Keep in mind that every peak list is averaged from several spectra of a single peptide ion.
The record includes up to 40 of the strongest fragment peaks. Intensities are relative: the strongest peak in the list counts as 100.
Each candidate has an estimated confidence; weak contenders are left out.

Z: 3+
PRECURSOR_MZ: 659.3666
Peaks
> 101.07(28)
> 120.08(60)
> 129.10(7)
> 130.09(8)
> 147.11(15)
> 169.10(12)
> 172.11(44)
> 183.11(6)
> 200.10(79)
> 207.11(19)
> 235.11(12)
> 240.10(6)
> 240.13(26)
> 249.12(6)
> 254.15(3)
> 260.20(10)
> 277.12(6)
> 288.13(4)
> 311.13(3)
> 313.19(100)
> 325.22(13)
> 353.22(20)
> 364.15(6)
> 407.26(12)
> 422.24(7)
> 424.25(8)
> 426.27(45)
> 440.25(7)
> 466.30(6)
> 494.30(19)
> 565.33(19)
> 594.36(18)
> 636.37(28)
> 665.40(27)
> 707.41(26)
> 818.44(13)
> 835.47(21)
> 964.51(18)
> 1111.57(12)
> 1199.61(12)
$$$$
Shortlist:
#1 [Carbamidomethyl]-AAILPAAISFEQAAASFLK	0.99
Modifications: carbamidomethylation on the N-terminus; Bond coverage: 15 of 18; Organism: Escherichia coli; Stretches of unproven order: A1-A2, P5-A6, I8-S9
Assignments: a1 (101.07), imm. F (120.08), y1-H2O (129.10), y1-NH3 (130.09), y1 (147.11), internal-PA (169.10), a2 (172.11), b2 (200.10), internal-SF-CO (207.11), internal-SF (235.11), internal-PAA (240.13), internal-FE-CO (249.12), y2 (260.20), internal-FE (277.12), b3 (313.19), internal-LPAA (353.22), internal-SFE (364.15), y3 (407.26), b4 (426.27), internal-PAAIS (440.25), y4 (494.30), y5 (565.33), b6 (594.36), y6 (636.37), b7 (665.40), y7 (707.41), y8-NH3 (818.44), y8 (835.47), y9 (964.51), y10 (1111.57)

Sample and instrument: The material is from Escherichia coli. These are HCD spectra.